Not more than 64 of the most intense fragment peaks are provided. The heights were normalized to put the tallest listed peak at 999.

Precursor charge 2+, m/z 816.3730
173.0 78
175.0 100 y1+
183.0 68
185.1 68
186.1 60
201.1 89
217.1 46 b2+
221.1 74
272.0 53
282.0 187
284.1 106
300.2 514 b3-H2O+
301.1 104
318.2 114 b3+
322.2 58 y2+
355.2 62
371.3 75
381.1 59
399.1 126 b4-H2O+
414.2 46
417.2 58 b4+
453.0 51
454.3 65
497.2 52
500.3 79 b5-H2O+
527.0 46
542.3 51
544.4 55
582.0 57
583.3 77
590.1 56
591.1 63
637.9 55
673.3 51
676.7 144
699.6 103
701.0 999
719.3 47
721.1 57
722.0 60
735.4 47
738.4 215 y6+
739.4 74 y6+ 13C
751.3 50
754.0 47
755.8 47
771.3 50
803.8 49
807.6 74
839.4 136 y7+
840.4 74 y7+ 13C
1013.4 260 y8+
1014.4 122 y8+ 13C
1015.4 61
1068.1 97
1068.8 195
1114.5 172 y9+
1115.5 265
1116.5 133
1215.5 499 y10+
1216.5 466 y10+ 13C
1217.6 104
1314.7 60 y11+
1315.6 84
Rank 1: DTTVTTC(pam)TGVEMFR
ID confidence: favoured, 75%
Runners-up: none found
Observed mass: 1630.731 Da

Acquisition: Digestion enzyme: trypsin. The peptide ions were fragmented by HCD; the mass spectrometer was Orbitrap Fusion. Fragment masses are of low resolution, good to about 0.5 m/z.